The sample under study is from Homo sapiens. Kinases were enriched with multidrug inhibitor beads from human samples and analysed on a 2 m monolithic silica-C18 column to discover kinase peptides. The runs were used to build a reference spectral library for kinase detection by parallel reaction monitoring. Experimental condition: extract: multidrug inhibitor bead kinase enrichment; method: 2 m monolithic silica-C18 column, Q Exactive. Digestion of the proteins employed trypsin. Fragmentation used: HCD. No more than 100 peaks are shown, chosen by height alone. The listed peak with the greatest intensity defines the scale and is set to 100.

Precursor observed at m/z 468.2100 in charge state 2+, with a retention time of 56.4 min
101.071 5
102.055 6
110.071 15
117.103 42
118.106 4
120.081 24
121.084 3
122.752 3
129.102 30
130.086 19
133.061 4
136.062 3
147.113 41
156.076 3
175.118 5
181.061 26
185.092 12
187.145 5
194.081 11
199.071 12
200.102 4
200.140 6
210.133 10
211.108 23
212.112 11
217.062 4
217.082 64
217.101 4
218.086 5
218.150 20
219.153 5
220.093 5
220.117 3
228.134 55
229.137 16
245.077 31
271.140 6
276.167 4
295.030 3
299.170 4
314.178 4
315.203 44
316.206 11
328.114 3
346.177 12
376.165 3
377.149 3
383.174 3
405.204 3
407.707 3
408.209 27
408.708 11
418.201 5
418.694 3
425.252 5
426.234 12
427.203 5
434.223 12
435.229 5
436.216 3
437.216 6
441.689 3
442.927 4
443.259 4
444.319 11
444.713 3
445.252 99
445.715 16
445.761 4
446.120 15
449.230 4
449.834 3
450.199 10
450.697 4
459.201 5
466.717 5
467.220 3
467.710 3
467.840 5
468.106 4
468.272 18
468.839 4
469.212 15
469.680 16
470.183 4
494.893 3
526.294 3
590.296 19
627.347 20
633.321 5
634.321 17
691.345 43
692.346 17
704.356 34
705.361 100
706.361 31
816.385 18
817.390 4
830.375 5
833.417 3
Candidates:
1. DETM[+15.9949]QPAK | very high
Elemental formula: C37H62N10O16S
Theoretical neutral mass: 934.4066 Da
Mass error: -1.2 ppm
Intensity explained: 33%
Taxon: Homo sapiens
Measured neutral mass: 934.405 Da
What each peak is:
| m/z | ion |
|---|---|
| 217.082 | a2 |
| 315.203 | y3 |
| 691.345 | y6 |
| 147.113 | y1 |
| 245.077 | b2 |
| 129.102 | y1-H2O |
| 627.347 | y6-CH4SO |
| 218.150 | y2 |
| 130.086 | y1-NH3 |
| 590.296 | y5 |
| 692.346 | y6 iso1 |
| 426.234 | y4-NH3 |
| 346.177 | y6 2+ |
| 316.206 | y3 iso1 |
| 200.140 | y2-H2O |
| 102.055 | imm. E |
| 425.252 | y4-H2O |
| 218.086 | a2 iso1 |
| 101.071 | imm. Q |
| 459.201 | precursor-H2O 2+ |
| 219.153 | y2 iso1 |
| 443.259 | y4 |
| 314.178 | y6-CH4SO 2+ |
| 377.149 | int. TM[+15.9949]Q |
| 328.114 | b3-H2O |